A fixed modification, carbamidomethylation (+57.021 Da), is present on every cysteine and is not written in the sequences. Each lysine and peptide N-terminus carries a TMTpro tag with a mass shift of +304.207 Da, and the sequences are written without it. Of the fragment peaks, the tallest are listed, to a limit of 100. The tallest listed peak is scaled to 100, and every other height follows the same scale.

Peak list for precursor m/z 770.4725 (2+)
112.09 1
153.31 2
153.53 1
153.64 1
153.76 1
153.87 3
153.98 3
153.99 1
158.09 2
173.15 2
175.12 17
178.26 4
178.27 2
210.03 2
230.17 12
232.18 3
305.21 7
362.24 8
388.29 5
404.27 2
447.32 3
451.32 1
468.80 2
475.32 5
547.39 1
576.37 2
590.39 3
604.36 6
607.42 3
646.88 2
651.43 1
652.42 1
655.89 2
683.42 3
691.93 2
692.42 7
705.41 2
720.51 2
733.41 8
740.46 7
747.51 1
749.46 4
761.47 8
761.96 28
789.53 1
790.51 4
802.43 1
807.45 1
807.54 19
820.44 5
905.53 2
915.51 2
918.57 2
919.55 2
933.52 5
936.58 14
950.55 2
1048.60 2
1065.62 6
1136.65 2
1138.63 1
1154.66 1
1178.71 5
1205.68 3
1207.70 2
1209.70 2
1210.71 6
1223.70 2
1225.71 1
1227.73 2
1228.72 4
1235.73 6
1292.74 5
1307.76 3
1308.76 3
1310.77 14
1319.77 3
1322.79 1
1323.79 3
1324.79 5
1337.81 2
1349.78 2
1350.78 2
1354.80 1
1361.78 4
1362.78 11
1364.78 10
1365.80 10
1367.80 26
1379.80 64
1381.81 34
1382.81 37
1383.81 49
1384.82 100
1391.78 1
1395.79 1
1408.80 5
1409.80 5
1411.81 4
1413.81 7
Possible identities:
* GIEESLKR: high
Calculated mass: 1538.9277 Da
Error: +1.8 ppm
Matched intensity: 26%
Cleavages seen: 7 of 7
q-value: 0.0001
Protein match: Hydroxyacyl-coenzyme A dehydrogenase, mitochondrial (Hadh, Q61425)
Location: 69-76
Protein's organism: Mus musculus
Order not fixed by the main ion series: none
Annotated peaks: 175.12 -> y1, 607.42 -> y2, 720.51 -> y3, 807.54 -> y4, 404.27 -> y4^2+, 936.58 -> y5, 468.80 -> y5^2+, 1065.62 -> y6, 1178.71 -> y7, 362.24 -> b1, 475.32 -> b2, 604.36 -> b3, 733.41 -> b4, 820.44 -> b5, 933.52 -> b6, 683.42 -> b7^2+, 158.09 -> y1-NH3, 590.39 -> y2-NH3, 789.53 -> y4-H2O, 790.51 -> y4-NH3, 918.57 -> y5-H2O, 919.55 -> y5-NH3, 1048.60 -> y6-NH3, 802.43 -> b5-H2O, 915.51 -> b6-H2O, 447.32 -> a2, 576.37 -> a3, 705.41 -> a4, 905.53 -> a6, 761.47 -> precursor-H2O^2+, 761.96 -> precursor-NH3^2+, 112.09 -> immonium R-NH3, 305.21 -> whole tag

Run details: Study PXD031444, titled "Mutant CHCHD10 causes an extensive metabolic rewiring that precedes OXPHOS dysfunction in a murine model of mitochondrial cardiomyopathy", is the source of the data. Derived from Mus musculus. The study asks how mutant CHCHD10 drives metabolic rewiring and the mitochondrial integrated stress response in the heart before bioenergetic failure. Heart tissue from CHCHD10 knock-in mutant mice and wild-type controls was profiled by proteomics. The sample: material: heart. The protease used was trypsin. Instrument: Orbitrap Fusion Lumos; fragmentation: HCD.